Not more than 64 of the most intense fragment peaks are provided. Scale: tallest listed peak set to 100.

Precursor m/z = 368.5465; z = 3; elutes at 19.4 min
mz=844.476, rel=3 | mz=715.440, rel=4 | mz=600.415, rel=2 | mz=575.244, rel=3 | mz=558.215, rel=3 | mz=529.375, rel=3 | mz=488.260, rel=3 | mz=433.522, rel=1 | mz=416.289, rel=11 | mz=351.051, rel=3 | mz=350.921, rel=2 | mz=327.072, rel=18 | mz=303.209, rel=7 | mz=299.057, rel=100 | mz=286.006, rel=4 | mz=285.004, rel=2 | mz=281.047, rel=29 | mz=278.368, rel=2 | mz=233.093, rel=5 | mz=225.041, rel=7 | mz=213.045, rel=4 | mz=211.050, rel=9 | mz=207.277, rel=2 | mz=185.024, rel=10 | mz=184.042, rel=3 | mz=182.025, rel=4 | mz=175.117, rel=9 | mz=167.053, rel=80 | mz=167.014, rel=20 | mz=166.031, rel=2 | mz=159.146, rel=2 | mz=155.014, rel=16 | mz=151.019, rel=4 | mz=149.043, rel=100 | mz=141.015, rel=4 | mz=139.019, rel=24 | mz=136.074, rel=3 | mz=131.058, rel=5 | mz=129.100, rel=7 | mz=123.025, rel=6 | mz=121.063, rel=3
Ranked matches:
* KMEDALIKR - 0.90
Calculated mass: 1102.6169 Da | Precursor error: +0.7 ppm | Backbone bonds with an ion: 8 of 8 | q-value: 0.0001 | Residues the ladder does not order: none
Peak labels:
* 175.117 = y1
* 303.209 = y2
* 416.289 = y3
* 529.375 = y4
* 600.415 = y5
* 715.440 = y6
* 844.476 = y7
* 488.260 = y8++
* 575.244 = b5
* 558.215 = b5-NH3

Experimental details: The origin of the sample is Arabidopsis thaliana. Peptides were produced with trypsin as the protease. These are HCD spectra acquired on Orbitrap Exploris 480.